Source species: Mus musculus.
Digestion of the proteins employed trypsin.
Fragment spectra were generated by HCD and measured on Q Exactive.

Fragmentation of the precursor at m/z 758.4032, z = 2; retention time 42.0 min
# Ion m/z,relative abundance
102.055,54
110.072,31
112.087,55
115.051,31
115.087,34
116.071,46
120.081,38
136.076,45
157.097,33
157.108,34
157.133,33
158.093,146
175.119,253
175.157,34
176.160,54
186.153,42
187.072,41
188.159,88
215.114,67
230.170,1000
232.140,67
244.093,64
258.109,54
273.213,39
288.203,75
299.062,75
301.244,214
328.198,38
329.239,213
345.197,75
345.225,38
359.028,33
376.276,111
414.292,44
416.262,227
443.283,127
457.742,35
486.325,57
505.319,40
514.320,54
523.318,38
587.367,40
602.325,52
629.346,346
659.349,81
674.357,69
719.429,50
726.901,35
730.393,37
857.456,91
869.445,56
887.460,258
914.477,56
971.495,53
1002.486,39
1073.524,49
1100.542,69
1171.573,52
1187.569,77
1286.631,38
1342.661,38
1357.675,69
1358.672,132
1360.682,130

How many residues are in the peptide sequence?
13 residues in total.

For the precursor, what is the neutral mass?
Multiplying (m/z − 1.00728) by 2 gives a neutral mass of 1514.792 Da.

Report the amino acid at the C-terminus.
Arginine, symbol R.

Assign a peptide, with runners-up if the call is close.
1. (tmt)-VNADEVGGEALGR (0.99)

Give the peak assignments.
102.06 imm(E) | 112.09 imm(R-NH3) | 115.05 internal GG | 157.10 internal VG | 157.11 y1-H2O+ | 158.09 y1-NH3+ | 175.12 y1+ | 187.07 internal AD | 215.11 y2-NH3+ | 230.17 whole tag | 232.14 y2+ | 244.09 internal GGE | 258.11 internal GEA | 301.24 a1+ | 328.20 y3-NH3+ | 329.24 b1+ | 345.23 y3+ | 416.26 y4+ | 443.28 b2+ | 486.33 a3+ | 514.32 b3+ | 602.33 y6+ | 629.35 b4+ | 659.35 y7+ | 857.46 b6+ | 869.45 y9-H2O+ | 887.46 y9+ | 914.48 b7+ | 971.50 b8+ | 1002.49 y10+ | 1073.52 y11+ | 1100.54 b9+ | 1171.57 b10+ | 1187.57 y12+

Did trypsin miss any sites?
None were missed.